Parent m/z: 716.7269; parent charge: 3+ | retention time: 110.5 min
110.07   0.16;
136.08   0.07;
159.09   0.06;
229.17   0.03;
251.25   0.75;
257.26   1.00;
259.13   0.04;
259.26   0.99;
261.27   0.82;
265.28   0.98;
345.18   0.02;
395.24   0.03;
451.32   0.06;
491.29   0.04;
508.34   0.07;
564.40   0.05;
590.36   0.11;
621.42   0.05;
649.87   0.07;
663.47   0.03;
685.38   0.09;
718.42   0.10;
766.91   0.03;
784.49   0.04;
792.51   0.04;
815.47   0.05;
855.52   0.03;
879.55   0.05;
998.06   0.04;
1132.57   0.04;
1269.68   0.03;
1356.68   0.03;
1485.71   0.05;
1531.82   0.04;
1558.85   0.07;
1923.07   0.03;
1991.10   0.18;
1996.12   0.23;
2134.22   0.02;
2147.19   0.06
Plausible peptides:
#1 [TMTpro]-WVPQMADHSEVLK[TMTpro] - fairly confident
Formula: C85[13C]14H156N20[15N]4O26S | Calculated monoisotopic mass: 2147.1694 Da | Share of listed intensity explained: 12% | Bond coverage: 9 of 12 | Order not shown by the fragments: P3-Q4, M5-D7
Peak annotations:
m/z 110.07: immonium H
m/z 159.09: immonium W
m/z 451.32: y1
m/z 491.29: b1
m/z 564.40: y2
m/z 590.36: b2
m/z 663.47: y3
m/z 792.51: y4
m/z 815.47: b4
m/z 879.55: y5
m/z 1132.57: b7
m/z 1356.68: b9
m/z 1485.71: b10

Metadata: Derived from Cricetulus griseus. Experimental condition: run type: fraction series; strain: CHO-K1 GS; material: cells; extract: tryptic peptides, high pH reversed-phase fraction; fraction: fraction 3. Protease: trypsin. Spectra were acquired on timsTOF Pro.